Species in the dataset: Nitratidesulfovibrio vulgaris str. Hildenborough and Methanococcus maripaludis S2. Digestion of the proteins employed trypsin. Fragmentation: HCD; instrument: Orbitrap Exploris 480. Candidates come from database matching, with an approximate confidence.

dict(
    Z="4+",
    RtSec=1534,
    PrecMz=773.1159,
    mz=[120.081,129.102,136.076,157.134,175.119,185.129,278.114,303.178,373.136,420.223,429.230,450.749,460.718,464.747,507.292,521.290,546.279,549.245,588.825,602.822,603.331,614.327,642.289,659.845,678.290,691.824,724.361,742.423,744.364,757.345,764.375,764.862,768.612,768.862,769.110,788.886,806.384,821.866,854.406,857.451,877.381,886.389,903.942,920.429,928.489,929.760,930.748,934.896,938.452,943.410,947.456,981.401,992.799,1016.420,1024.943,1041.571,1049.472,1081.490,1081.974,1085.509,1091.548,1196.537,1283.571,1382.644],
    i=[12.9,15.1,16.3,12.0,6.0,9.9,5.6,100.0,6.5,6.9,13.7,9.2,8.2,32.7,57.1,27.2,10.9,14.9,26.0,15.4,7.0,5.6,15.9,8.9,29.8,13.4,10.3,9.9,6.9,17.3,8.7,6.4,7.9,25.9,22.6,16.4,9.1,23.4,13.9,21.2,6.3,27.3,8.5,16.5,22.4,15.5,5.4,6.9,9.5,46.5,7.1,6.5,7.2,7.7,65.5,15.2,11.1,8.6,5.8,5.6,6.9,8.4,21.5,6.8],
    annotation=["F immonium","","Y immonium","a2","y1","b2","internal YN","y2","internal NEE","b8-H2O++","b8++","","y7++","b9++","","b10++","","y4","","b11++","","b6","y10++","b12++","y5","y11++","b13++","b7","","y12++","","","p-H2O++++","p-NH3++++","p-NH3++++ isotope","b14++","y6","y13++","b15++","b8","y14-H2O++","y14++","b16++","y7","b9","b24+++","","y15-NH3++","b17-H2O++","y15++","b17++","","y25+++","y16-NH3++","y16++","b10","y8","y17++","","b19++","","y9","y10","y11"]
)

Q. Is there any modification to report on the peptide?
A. Negative.

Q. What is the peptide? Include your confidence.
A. IAGRESKDAIYNEEMVSFENKEMDQR - firm, 99%

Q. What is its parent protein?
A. Argininosuccinate synthase (argG, P61527, Methanococcus maripaludis), residues 350 to 375.

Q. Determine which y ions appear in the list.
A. y1, y2, y4, y5, y6, y7, y8, y9, y10, y11, y12, y13, y14, y15, y16, y17 and y25.

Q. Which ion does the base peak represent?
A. The signal at m/z 303.178 is annotated y2: the last 2 residues (QR), charge 1+.